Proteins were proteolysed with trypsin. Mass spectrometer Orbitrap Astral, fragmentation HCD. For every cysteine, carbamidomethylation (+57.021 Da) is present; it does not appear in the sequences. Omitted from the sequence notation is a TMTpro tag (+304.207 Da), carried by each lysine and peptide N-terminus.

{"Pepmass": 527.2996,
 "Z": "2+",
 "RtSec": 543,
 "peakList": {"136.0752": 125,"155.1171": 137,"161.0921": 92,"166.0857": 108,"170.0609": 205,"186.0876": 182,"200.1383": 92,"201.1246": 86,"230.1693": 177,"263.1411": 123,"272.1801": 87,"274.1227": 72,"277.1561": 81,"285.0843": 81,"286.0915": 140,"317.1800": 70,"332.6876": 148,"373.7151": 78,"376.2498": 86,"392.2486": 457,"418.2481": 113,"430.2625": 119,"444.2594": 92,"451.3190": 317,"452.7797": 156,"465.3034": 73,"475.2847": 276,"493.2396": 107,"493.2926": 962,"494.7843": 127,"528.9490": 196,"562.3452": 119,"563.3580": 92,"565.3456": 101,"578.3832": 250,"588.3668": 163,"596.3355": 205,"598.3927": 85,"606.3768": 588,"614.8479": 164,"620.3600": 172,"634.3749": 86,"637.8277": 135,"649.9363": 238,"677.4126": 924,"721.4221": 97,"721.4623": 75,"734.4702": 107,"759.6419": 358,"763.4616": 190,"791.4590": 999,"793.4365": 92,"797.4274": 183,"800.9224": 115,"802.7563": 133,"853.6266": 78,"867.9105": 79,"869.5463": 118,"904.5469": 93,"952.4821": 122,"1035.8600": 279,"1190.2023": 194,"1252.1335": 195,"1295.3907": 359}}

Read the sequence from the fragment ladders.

The precursor m/z of 527.2996 at charge 2+ translates to a neutral mass of 1052.585 Da.

From the N-terminus, the b series, with one proton (1.007) as its origin:
b1 392.2486: +391.2413 = S with the terminal +304.21
b2 493.2926: +101.0440 = T
b3 606.3768: +113.0842 = L/I
b4 677.4126: +71.0358 = A
b5 791.4590: +114.0464 = N
b6 904.5469: +113.0879 = L/I
Taking water and the last b ion from MH+ leaves 131.03 = M

The matched sequence, STIANLM, has a theoretical mass of 1052.586 Da. These steps cannot tell L from I.

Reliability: 0.98
Matched peaks: {"y2": 263.1411, "b1": 392.2486, "a2": 465.3034, "b2-18": 475.2847, "b2": 493.2926, "a3": 578.3832, "b3-18": 588.3668, "b3": 606.3768, "b4": 677.4126, "a5": 763.4616, "b5": 791.4590, "b6": 904.5469}